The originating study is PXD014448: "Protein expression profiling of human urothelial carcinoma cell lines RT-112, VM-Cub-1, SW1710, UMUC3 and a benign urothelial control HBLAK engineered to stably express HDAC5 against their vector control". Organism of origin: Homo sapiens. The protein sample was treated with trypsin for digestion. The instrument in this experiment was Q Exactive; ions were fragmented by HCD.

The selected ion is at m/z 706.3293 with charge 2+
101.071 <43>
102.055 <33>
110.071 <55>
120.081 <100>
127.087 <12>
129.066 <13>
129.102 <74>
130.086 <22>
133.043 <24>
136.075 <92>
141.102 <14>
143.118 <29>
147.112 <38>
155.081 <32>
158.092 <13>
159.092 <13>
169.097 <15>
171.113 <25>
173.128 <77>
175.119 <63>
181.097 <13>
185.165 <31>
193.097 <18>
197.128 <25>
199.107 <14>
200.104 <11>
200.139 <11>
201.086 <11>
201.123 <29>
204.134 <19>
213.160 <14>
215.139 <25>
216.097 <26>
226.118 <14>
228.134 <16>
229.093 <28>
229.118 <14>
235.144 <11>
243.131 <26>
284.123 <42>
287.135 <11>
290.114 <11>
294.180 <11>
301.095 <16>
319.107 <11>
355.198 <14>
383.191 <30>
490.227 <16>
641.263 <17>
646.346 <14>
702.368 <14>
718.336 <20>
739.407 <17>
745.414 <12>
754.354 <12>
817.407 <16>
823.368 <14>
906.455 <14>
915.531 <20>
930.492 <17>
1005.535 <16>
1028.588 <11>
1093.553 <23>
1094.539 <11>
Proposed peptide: [Carbamidomethyl]-C[Carbamidomethyl]TYLVLDEADR, 0.65
Labelled peaks:
  175.119 y(1) +R
  490.227 y(4) +EAD
  718.336 y(6) +LD
  817.407 y(7) +V
  930.492 y(8) +L
  1093.553 y(9) +Y
  319.107 b(2) +[Carbamidomethyl]-C[Carbamidomethyl]T
  158.092 y(1)-NH3
  301.095 b(2)-H2O
  102.055 E immonium
  133.043 C(cam) immonium
  136.075 Y immonium